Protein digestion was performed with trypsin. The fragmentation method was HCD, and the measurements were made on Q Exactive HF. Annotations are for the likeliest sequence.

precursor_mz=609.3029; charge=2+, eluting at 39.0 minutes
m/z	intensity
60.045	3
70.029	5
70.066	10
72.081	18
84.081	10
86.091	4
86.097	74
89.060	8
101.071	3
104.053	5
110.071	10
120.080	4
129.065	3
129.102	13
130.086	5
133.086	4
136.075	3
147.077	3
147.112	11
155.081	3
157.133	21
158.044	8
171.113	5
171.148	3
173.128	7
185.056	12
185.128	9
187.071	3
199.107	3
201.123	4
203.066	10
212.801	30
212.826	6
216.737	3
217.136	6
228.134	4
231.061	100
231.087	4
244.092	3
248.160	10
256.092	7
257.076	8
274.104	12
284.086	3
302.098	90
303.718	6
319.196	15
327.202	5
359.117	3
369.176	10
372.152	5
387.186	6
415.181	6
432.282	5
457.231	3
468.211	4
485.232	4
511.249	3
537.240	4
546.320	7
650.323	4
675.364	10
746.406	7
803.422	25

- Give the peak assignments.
  147.112 [y1 +K]; 248.160 [y2 +T]; 319.196 [y3 +A]; 432.282 [y4 +I]; 546.320 [y5 +N]; 675.364 [y6 +E]; 746.406 [y7 +A]; 803.422 [y8 +G]; 231.061 [b2 +N[Deamidated]D]; 302.098 [b3 +A]; 415.181 [b4 +L]; 129.102 [y1-H2O]; 130.086 [y1-NH3]; 284.086 [b3-H2O]; 203.066 [a2]; 274.104 [a3]; 387.186 [a4]; 101.071 [internal GA-CO]; 129.065 [internal GA]; 157.133 [internal AL-CO]; 171.113 [internal LG]; 185.128 [internal AL]; 187.071 [internal DA]; 228.134 [internal NI]; 244.092 [internal EN]; 372.152 [internal GAEN]; 84.081 [immonium K-NH3]; 86.097 [immonium L/I]

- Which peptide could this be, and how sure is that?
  {"N[Deamidated]DALGAENIATK": "98%"}

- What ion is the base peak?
  The peak at m/z 231.061 is b2: the first 2 residues (ND), charge 1+.

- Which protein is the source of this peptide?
  Phosphate-specific transport system accessory protein PhoU (FTRO_0013590, A0A3F3H1B1), residues 141 to 152.

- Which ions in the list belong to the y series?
  y1, y2, y3, y4, y5, y6, y7 and y8.

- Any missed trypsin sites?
  No.